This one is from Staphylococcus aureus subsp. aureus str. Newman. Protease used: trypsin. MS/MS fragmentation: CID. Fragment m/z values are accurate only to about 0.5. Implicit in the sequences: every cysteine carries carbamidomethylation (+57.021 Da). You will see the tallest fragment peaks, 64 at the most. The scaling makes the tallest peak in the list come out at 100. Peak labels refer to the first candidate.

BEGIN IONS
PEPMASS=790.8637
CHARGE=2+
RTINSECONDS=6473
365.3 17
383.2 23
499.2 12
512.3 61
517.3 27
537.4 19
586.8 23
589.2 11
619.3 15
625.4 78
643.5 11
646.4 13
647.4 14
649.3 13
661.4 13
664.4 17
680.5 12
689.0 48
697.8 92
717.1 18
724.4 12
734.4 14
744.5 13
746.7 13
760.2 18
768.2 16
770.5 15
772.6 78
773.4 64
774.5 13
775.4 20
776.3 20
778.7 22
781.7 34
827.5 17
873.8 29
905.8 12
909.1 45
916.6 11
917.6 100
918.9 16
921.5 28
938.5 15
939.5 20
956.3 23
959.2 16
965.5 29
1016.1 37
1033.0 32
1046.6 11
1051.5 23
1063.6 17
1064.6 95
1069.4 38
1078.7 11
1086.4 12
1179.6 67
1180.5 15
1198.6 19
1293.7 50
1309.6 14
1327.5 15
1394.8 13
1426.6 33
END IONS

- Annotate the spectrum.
  y3 +EVK(+8.01) 383.2
y4 +E 512.3
y5 +L 625.4
y7 +EY 917.6
y8 +F 1064.6
y9 +D 1179.6
y10 +N 1293.7
y11 +T 1394.8
y11²⁺ 697.8
b5 517.3
b6 +F 664.4
b8 +EY 956.3
b9 +L 1069.4
b10 +E 1198.6
b11 +E 1327.5
b12 +V 1426.6
b5-H2O 499.2
b7-NH3 776.3
b8-H2O 938.5
b9-H2O 1051.5
parent-H2O²⁺ 781.7

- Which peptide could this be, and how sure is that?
  DATNDFEYLEEVK(+8.01) (99%)

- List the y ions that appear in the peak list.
  y3, y4, y5, y7, y8, y9, y10 and y11.

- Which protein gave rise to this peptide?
  4-hydroxy-tetrahydrodipicolinate synthase (dapA, A6QGU6), residues 164 to 176.